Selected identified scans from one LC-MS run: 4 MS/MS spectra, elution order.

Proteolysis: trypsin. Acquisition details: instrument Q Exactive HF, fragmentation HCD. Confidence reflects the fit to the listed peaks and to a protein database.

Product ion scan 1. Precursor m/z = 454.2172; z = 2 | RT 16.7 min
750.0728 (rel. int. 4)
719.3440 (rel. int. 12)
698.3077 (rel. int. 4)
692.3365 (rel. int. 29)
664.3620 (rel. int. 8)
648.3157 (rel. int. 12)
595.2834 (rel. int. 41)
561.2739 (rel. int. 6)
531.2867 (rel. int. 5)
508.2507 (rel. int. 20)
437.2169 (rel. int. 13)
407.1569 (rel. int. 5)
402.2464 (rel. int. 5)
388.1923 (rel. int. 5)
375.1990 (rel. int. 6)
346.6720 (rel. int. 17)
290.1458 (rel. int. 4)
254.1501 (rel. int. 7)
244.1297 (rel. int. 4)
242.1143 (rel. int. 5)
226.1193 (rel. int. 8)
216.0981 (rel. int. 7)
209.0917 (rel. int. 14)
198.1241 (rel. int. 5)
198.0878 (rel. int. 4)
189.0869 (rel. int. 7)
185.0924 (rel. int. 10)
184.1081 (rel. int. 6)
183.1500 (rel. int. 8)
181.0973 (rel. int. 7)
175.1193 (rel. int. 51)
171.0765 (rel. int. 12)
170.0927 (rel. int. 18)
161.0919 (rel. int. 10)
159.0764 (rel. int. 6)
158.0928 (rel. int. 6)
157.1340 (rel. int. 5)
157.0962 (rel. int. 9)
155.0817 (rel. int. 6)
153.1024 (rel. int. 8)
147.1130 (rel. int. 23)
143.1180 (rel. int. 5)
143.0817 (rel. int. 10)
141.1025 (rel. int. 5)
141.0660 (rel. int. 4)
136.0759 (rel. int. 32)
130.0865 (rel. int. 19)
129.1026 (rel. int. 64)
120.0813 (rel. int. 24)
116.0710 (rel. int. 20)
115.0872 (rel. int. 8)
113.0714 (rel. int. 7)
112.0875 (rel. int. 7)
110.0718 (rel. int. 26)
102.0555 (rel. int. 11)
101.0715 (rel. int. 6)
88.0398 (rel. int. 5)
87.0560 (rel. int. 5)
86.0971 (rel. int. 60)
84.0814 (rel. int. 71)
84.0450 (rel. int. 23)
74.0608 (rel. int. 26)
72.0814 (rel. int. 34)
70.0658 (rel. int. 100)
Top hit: GGTPSAFDR
How sure: 0.95
Error: +0.3 ppm; Bonds covered: 6 of 8; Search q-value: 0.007; Precursor neutral mass: 906.420 Da
Fragment assignments: 70.07 immonium P; 74.06 immonium T; 87.06 a2; 88.04 immonium D; 112.09 immonium R-NH3; 120.08 immonium F; 158.09 y1-NH3; 175.12 y1; 198.09 b3-H2O; 216.10 b3; 290.15 y2; 346.67 y6^2; 388.19 y7-H2O^2; 437.22 y3; 508.25 y4; 595.28 y5; 692.34 y6

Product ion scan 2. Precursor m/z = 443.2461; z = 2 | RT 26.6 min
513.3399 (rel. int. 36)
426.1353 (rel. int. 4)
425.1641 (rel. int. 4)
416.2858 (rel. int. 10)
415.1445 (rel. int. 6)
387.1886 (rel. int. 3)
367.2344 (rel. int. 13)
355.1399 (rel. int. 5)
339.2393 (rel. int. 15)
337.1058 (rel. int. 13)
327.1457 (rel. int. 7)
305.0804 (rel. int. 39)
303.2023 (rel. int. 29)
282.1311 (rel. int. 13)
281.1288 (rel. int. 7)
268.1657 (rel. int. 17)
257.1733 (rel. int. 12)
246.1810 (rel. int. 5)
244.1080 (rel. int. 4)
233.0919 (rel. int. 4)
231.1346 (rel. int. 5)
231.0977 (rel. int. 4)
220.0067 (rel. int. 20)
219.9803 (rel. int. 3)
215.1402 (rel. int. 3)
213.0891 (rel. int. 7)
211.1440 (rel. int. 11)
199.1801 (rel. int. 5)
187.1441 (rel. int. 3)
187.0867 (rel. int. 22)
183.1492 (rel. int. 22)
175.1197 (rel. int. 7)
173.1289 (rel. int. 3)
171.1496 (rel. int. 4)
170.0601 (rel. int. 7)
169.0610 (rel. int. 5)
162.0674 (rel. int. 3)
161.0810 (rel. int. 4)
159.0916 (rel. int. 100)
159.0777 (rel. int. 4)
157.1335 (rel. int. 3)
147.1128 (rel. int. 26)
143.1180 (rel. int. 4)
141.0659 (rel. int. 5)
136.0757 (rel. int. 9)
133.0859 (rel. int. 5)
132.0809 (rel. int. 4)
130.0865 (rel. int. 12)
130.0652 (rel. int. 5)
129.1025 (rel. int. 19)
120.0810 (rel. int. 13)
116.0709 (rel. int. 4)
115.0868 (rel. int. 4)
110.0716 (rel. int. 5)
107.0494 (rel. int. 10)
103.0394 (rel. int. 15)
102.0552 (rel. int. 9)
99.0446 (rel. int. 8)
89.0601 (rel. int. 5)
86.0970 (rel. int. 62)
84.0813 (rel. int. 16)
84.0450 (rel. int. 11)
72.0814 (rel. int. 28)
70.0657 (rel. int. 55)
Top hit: EGWPIGVK
How sure: 0.85
Error: +2.3 ppm; Bonds covered: 5 of 7; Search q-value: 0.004; Precursor neutral mass: 884.478 Da
Fragment assignments: 70.07 immonium P; 72.08 immonium V; 84.05 immonium E-H2O; 84.08 immonium K-NH3; 86.10 immonium L/I; 102.06 a1; 129.10 y1-H2O; 130.09 y1-NH3; 147.11 y1; 159.08 a2; 159.09 immonium W; 169.06 b2-H2O; 183.15 internal-PI-CO; 211.14 internal-PI; 244.11 internal-GW; 246.18 y2; 257.17 y5^2; 268.17 internal-PIG; 303.20 y3; 355.14 b3-H2O; 367.23 internal-PIGV; 416.29 y4; 513.34 y5

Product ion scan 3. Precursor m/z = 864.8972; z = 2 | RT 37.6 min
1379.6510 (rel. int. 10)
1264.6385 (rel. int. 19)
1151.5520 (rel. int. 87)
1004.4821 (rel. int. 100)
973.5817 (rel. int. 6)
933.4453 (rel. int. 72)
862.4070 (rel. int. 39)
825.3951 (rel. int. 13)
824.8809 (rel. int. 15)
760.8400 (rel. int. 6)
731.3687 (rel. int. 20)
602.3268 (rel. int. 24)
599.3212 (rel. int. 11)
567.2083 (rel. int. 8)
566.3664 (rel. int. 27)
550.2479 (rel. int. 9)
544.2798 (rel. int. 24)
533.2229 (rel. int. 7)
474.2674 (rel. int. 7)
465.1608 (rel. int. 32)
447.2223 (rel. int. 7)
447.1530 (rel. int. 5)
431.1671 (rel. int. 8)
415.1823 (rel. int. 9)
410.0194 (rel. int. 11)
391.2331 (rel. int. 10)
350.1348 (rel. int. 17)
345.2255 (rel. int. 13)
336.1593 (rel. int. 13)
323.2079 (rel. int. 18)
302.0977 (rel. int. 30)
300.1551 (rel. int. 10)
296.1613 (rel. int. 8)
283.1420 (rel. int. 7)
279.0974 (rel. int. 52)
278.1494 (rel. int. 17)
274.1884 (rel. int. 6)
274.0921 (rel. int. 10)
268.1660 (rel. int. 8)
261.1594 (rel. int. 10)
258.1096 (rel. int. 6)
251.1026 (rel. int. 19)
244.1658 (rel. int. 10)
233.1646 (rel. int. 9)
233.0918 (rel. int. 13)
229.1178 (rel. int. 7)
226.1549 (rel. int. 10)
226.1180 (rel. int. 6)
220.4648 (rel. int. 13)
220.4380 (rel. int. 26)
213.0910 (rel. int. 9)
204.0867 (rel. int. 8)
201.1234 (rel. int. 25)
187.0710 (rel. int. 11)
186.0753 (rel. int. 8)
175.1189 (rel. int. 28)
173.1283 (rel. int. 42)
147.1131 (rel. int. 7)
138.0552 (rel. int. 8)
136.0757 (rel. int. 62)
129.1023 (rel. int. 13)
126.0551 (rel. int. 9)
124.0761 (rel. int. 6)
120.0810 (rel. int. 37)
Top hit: YDADLFAAMEQEAVR
How sure: 0.99
Error: -1.5 ppm; Bonds covered: 13 of 14; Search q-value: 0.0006; Precursor neutral mass: 1727.780 Da
Fragment assignments: 120.08 immonium F; 136.08 immonium Y; 175.12 y1; 187.07 internal-DA; 201.12 internal-DL-CO; 229.12 internal-DL; 233.16 internal-LF-CO; 251.10 a2; 258.11 internal-EQ; 261.16 internal-LF; 274.19 y2; 279.10 b2; 300.16 internal-ADL; 302.10 internal-DAD; 345.23 y3; 350.13 b3; 415.18 internal-DADL; 447.15 b4-H2O; 447.22 internal-ADLF; 465.16 b4; 474.27 y4; 602.33 y5; 731.37 y6; 862.41 y7; 933.45 y8; 1004.48 y9; 1151.55 y10; 1264.64 y11; 1379.65 y12

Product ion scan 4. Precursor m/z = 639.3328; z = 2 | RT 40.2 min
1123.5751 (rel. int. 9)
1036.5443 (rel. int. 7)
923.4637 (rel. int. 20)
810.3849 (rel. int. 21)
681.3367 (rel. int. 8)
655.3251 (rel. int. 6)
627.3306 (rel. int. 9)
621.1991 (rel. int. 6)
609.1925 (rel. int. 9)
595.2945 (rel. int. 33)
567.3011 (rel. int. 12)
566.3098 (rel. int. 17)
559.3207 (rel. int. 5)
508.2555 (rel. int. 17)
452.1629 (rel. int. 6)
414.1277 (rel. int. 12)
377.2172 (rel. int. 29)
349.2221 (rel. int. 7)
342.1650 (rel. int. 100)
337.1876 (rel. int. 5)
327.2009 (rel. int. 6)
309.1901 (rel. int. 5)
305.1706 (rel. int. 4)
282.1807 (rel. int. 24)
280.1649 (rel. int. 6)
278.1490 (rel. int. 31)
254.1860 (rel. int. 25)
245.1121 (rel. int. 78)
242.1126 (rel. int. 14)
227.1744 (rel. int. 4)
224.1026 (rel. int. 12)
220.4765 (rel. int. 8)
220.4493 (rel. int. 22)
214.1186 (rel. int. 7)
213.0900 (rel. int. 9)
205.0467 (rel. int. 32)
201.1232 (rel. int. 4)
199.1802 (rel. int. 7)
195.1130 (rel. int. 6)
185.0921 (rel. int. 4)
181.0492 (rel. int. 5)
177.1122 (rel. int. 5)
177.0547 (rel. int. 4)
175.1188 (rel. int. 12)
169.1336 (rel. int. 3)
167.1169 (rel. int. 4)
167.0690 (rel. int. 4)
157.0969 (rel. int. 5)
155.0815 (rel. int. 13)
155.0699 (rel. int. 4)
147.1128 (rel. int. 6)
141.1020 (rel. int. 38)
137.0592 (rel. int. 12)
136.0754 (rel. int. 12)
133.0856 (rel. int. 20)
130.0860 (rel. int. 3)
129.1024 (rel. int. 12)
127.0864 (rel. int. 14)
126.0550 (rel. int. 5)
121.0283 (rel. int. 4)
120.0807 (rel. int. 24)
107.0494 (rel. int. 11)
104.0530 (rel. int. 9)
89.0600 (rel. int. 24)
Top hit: GPSLLEDFIMR
How sure: 0.98
Error: +1.9 ppm; Bonds covered: 7 of 10; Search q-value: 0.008; Precursor neutral mass: 1276.651 Da
Fragment assignments: 104.05 immonium M; 120.08 immonium F; 127.09 a2; 155.08 b2; 175.12 y1; 214.12 a3; 224.10 b3-H2O; 242.11 b3; 337.19 b4-H2O; 566.31 y4; 655.33 internal-PSLLED; 681.34 y5; 810.38 y6; 923.46 y7; 1036.54 y8; 1123.58 y9